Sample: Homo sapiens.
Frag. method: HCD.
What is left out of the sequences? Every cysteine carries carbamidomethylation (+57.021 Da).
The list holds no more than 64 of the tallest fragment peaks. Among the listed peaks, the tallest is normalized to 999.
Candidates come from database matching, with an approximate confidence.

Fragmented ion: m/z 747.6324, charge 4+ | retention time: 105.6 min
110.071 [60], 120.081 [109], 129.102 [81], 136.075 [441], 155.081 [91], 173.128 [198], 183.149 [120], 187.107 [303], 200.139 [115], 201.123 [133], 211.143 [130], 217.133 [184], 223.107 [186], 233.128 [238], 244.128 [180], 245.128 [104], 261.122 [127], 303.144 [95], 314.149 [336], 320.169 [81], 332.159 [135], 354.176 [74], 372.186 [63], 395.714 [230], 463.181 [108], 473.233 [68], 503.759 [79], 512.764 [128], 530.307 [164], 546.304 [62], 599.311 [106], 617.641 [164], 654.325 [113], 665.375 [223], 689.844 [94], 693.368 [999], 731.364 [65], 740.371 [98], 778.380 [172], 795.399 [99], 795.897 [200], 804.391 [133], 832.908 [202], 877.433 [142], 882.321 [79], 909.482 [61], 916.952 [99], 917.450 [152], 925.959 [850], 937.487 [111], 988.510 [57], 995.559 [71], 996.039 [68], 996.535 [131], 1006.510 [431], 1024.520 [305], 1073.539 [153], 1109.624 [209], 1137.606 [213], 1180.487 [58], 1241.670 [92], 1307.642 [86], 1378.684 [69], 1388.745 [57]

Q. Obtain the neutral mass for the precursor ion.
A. 2986.500 Da; that is (m/z − 1.00728) times 4.

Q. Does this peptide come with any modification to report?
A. None.

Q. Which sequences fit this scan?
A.
1) YRPLYPFSLPYSDFPRPLPHATQGPA	99%

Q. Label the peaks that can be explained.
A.
- 187.107: y2 +PA
- 244.128: y3 +G
- 372.186: y4 +Q
- 473.233: y5 +T
- 778.380: y8 +PHA
- 988.510: y10 +PL
- 1241.670: y12 +PR
- 1388.745: y13 +F
- 795.897: y15^2 +SD
- 877.433: y16^2 +Y
- 925.959: y17^2 +P
- 617.641: y17^3
- 320.169: b2 +YR
- 530.307: b4 +PL
- 693.368: b5 +Y
- 395.714: b6^2 +P
- 937.487: b7 +F
- 1024.520: b8 +S
- 512.764: b8^2
- 1137.606: b9 +L
- 354.176: y4-H2O
- 332.159: y7-H2O^2
- 916.952: y17-H2O^2
- 917.450: y17-NH3^2
- 303.144: b2-NH3
- 1006.510: b8-H2O
- 503.759: b8-H2O^2
- 665.375: a5
- 155.081: int GP
- 173.128: int SL-CO
- 183.149: int PL-CO
- 201.123: int SL
- 211.143: int PL
- 217.133: int PF-CO
- 233.128: int YP-CO
- 245.128: int PF
- 261.122: int YP
- 463.181: int PYSD
- 110.071: imm H
- 120.081: imm F
- 136.075: imm Y

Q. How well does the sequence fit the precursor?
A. Calculated m/z: 747.6355; error: -4.2 ppm.

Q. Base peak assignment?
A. m/z 693.368, ion b5, the first 5 residues (YRPLY), charge 1+.

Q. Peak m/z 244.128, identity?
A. m/z 244.128 = y3; the last 3 residues (GPA), charge 1+.